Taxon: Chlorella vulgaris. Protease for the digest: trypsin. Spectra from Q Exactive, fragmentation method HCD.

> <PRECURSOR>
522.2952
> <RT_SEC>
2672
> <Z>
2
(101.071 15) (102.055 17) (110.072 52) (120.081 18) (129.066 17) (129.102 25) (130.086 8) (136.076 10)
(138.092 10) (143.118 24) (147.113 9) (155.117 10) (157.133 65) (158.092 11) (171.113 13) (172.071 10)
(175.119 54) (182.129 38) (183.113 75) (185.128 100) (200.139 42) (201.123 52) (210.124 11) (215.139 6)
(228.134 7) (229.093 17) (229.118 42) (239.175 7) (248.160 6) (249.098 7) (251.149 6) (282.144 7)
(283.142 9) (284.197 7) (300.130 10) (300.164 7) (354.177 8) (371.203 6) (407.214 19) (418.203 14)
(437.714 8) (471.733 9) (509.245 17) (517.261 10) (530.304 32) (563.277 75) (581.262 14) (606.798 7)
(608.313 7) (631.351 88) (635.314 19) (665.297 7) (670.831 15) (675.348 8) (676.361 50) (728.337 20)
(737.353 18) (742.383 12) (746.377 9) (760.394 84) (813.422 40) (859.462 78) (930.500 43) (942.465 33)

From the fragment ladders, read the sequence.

Given a precursor m/z of 522.2952 and a charge of 2+, the neutral mass equals 1042.576 Da.

y ladder (C-terminus first), start = water + proton (19.018):
y1 175.119: +156.101 = R
y(n) 530.304: +355.185 = an unread stretch
y(n) 631.351: +101.047 = T
y(n) 760.394: +129.043 = E
y(n) 859.462: +99.068 = V
y(n) 930.500: +71.038 = A
Subtracting the last y ion from MH+: 113.08 = L/I

b series from the N-terminal end, starting value H+ (1.007):
b2 185.128: +184.121 = a gap that may be A + L/I (this step gives no order)
b3 284.197: +99.069 = V

What the steps support is LAVET<gap 355.185>R; they leave the rest open. Any L could be I.

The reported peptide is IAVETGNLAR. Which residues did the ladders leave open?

355.185 = GNLA (calculated 355.186)
Calculated mass 1042.577 Da; observed 1042.576 Da.

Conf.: 0.99
Matched peaks:
| m/z | ion |
|---|---|
| 185.128 | b2 |
| 631.351 | y6 |
| 760.394 | y7 |
| 859.462 | y8 |
| 157.133 | a2 |
| 175.119 | y1 |
| 930.500 | y9 |
| 530.304 | y5 |
| 102.055 | E immonium |
| 742.383 | y7-H2O |
| 158.092 | y1-NH3 |
| 284.197 | b3 |